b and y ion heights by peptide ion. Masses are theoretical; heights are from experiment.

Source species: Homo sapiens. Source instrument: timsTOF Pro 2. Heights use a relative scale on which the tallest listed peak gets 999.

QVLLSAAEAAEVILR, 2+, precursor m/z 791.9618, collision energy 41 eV
341.218 464 b3
401.287 454 y3
500.355 302 y4
541.334 410 b5
612.372 437 b6
629.398 999 y5
683.409 356 b7
700.435 459 y6
771.472 421 y7
812.451 362 b8
900.515 497 y8
954.525 464 b10
971.552 540 y9
1042.589 400 y10
1083.568 49 b11
1129.621 470 y11
1242.705 389 y12
1355.789 302 y13

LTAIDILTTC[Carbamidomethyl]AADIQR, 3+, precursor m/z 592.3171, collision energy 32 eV
399.260 414 b4
416.262 630 y3
417.200 916 y7 2+
514.287 293 b5
518.248 999 y9 2+
531.289 554 y4
602.326 675 y5
627.371 528 b6
673.363 846 y6
740.455 337 b7
833.393 681 y7
841.503 299 b8
934.441 509 y8
1035.489 547 y9
1376.684 57 y12

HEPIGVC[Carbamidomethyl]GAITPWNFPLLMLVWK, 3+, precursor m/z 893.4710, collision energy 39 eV
517.758 999 b10 2+
545.345 382 y4
568.282 739 b11 2+
633.336 374 b6
772.428 443 y12 2+
793.366 565 b7
921.425 156 b9
999.606 382 y8
1135.556 339 b11
1543.849 487 y12

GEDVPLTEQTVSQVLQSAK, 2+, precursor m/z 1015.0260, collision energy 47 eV
302.098 380 b3
305.182 581 y3
401.167 472 b4
433.241 342 y4
498.219 396 b5
546.325 418 y5
611.304 456 b6
645.393 369 y6
712.351 315 b7
773.452 646 y7
841.394 999 b8
860.484 250 y8
959.552 353 y9
969.452 157 b9
1060.600 483 y10
1070.500 299 b10
1169.568 266 b11
1256.600 49 b12
1317.701 500 y12
1418.749 114 y13

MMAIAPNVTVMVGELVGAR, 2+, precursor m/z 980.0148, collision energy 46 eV
303.178 361 y3
334.125 614 b3
402.246 101 y4
447.209 385 b4
515.330 373 y5
518.247 428 b5
615.299 276 b6
644.373 342 y6
701.394 198 y7
729.342 268 b7
800.462 699 y8
828.411 428 b8
929.458 159 b9
931.503 999 y9
1028.527 346 b10
1030.571 400 y10
1131.619 431 y11
1230.688 163 y12
1258.636 229 b12
1344.730 70 y13
1441.783 249 y14
1444.700 89 b14
1512.820 187 y15
1696.941 179 y17

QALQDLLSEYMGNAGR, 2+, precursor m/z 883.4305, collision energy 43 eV
232.140 153 y2
303.178 143 y3
313.187 280 b3
417.220 113 y4
441.246 495 b4
474.242 379 y5
556.273 346 b5
605.282 205 y6
669.357 534 b6
768.346 999 y7
782.441 276 b7
869.473 242 b8
897.388 288 y8
984.420 552 y9
998.515 149 b9
1097.504 967 y10
1161.579 109 b10
1210.589 50 y11
1292.619 54 b11
1325.615 230 y12
1453.674 242 y13
1566.758 161 y14

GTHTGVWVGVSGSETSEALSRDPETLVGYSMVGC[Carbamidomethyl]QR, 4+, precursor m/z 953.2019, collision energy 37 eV
463.208 245 y3
497.759 586 b10 2+
520.230 550 y4
529.231 428 y9 2+
578.766 999 y10 2+
613.302 464 b13 2+
619.298 362 y5
635.308 469 y11 2+
677.823 347 b14 2+
685.831 102 y12 2+
750.339 545 y6
750.353 270 y13 2+
837.371 296 y7
838.421 184 b8
856.393 597 y15 2+
871.903 97 b18 2+
928.445 632 b19 2+
971.961 438 b20 2+
994.510 163 b10
1000.434 285 y8
1034.501 290 y18 2+
1050.011 479 b21 2+
1057.455 443 y9
1107.525 510 b22 2+
1156.051 46 b23 2+
1156.524 290 y10
1220.572 510 b24 2+
1269.608 138 y11
1271.096 398 b25 2+
1327.638 724 b26 2+
1377.172 316 b27 2+
1405.683 194 b28 2+

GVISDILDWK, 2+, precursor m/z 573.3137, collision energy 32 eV
270.181 282 b3
333.192 730 y2
357.213 170 b4
448.219 195 y3
472.240 410 b5
561.303 637 y4
585.324 243 b6
674.387 426 y5
789.414 448 y6
876.446 999 y7
989.530 483 y8

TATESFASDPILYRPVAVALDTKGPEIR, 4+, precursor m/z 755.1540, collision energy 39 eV
400.735 734 y7 2+
458.248 623 y8 2+
514.298 504 y4
514.790 922 y9 2+
571.320 785 y5
800.462 529 y7
811.473 905 y15 2+
874.946 794 b16 2+
1006.089 384 y18 2+
1028.573 239 y9
1054.615 999 y19 2+
1109.573 512 b21 2+
1112.128 598 y20 2+
1120.516 376 b11
1191.163 879 y22 2+

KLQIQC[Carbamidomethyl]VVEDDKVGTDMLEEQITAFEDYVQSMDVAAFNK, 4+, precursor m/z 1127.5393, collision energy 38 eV
408.224 897 y3
479.261 999 y4
550.298 598 y5
1101.543 572 b19 2+
1337.159 393 b23 2+
1446.212 666 b25 2+

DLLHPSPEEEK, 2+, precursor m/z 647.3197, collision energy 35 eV
276.155 832 y2
405.198 866 y3
479.261 323 b4
631.293 595 y5
663.346 473 b6
718.325 860 y6
815.378 999 y7
889.441 439 b8
952.437 254 y8
1065.521 479 y9
1147.527 312 b10

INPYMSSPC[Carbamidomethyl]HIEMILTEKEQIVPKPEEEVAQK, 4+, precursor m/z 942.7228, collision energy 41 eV
228.134 999 b2
346.208 169 y3
577.806 872 y10 2+
619.291 787 b5
703.362 542 y6
706.323 76 b6
793.355 491 b7
832.405 330 y7
837.378 635 b14 2+
929.457 660 y8
944.444 847 b16 2+
1048.068 610 y18 2+
1073.012 483 b18 2+
1154.605 415 y10
1170.130 728 y20 2+
1253.674 288 y11
1258.105 626 b21 2+
1291.193 440 y22 2+
1366.758 178 y12

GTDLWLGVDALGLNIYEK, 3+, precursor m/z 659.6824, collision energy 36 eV
274.103 416 b3
387.187 325 b4
418.729 357 y7 2+
439.219 436 y3
552.303 99 y4
573.267 206 b5
666.346 186 y5
686.351 615 b6
743.372 377 b7
779.430 373 y6
795.930 246 y14 2+
836.451 999 y7
842.441 44 b8
949.535 190 y8
957.468 222 b9
1020.572 230 y9
1028.505 226 b10
1135.599 242 y10
1141.589 178 b11
1291.689 170 y12

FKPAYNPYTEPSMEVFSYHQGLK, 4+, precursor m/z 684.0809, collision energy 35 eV
222.634 22 b4 2+
276.171 283 b2
291.672 589 y5 2+
317.218 162 y3
361.187 191 b6 2+
416.719 286 y7 2+
444.261 159 b4
445.277 345 y4
490.253 415 y8 2+
539.788 229 y9 2+
541.769 162 b9 2+
582.336 206 y5
604.309 447 y10 2+
607.324 320 b5
713.345 211 y12 2+
721.367 674 b6
745.399 500 y6
761.872 999 y13 2+
763.853 104 b13 2+
818.420 60 b7
826.393 176 y14 2+
832.431 534 y7
876.917 547 y15 2+
877.908 122 b15 2+
951.443 256 b16 2+
958.448 328 y16 2+
979.500 333 y8
981.483 134 b8
1006.975 318 y17 2+
1078.568 157 y9
1082.531 104 b9
1207.611 241 y10
1211.573 124 b10
1308.626 32 b11
1338.651 201 y11
1425.683 117 y12
1522.736 75 y13